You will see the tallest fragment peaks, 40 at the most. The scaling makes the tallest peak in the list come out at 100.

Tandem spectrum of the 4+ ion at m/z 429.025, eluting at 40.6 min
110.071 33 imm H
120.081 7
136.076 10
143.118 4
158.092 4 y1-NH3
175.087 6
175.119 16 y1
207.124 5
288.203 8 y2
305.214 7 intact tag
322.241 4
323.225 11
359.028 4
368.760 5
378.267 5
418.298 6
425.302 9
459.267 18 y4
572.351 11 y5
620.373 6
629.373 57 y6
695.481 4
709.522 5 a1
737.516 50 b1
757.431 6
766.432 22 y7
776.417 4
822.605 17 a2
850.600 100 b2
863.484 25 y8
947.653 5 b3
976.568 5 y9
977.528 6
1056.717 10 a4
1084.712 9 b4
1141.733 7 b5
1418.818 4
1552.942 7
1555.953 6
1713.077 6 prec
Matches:
  (+304.21)-K(+304.21)LPHGLGNLR (99%)
Mods: a TMTpro tag on the N-terminus and a TMTpro tag on K1
Monoisotopic mass: 1712.0707 Da
Intensity explained: 78%
Cleavages seen: 8 of 9
Taxon: Rattus norvegicus
Observed mass: 1712.071 Da
Order not fixed by the main ion series: G7-N8

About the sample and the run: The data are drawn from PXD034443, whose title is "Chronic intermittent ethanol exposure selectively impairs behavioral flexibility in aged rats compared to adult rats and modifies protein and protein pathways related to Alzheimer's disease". The sample originates from Rattus norvegicus. The sample: material: hippocampus; time: young adult (8 weeks old at start); tmt mix: ethanol gavage and water gavage rats; fraction: 21. Proteolytic enzyme: trypsin. Acquired on Q Exactive HF.